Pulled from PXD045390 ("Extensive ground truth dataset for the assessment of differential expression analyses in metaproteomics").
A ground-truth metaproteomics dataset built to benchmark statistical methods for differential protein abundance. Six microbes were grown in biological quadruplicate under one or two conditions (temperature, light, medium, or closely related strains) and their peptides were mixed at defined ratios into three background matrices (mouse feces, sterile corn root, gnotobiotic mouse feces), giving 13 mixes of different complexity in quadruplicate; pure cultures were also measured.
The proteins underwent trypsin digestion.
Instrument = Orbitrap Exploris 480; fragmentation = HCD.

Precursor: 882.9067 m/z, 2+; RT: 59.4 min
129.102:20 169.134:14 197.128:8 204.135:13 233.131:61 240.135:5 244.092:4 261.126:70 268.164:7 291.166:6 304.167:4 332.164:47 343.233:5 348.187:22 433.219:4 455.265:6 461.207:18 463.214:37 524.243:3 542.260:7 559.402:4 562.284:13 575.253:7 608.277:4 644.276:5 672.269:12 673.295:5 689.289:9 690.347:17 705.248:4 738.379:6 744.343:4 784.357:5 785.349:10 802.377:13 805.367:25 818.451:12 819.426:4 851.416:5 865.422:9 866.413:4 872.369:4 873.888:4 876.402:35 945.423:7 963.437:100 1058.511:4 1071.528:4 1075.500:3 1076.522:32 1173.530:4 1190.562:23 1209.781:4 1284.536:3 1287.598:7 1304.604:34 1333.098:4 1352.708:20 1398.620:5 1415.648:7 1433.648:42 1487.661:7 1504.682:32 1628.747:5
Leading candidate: M(ox)LAENNLSADQVDGSGK
Assignment confidence: high, 99%
Mods: oxidation on M1
Monoisotopic mass: 1763.7996 Da
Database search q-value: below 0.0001
Neutral mass: 1763.799 Da
Stretches of unproven order: M1-L2, G16-K17
Peak annotations: 963.437 -> y10, 261.126 -> b2, 233.131 -> a2, 332.164 -> b3, 1433.648 -> y14, 463.214 -> y5, 876.402 -> y9, 1304.604 -> y13, 1504.682 -> y15, 1076.522 -> y11, 805.367 -> y8, 1190.562 -> y12, 348.187 -> y4, 129.102 -> y1-H2O, 461.207 -> b4, 690.347 -> y7, 802.377 -> b7, 562.284 -> y6, 204.135 -> y2, 672.269 -> b6-NH3, 785.349 -> b7-NH3, 689.289 -> b6, 197.128 -> b2-CH4SO, 1415.648 -> y14-H2O, 575.253 -> b5, 1487.661 -> y15-NH3, 268.164 -> b3-CH4SO, 945.423 -> y10-H2O, 738.379 -> b7-CH4SO, 291.166 -> y3, 784.357 -> b7-H2O, 1173.530 -> y12-NH3, 304.167 -> a3, 244.092 -> internal EN, 1058.511 -> y11-H2O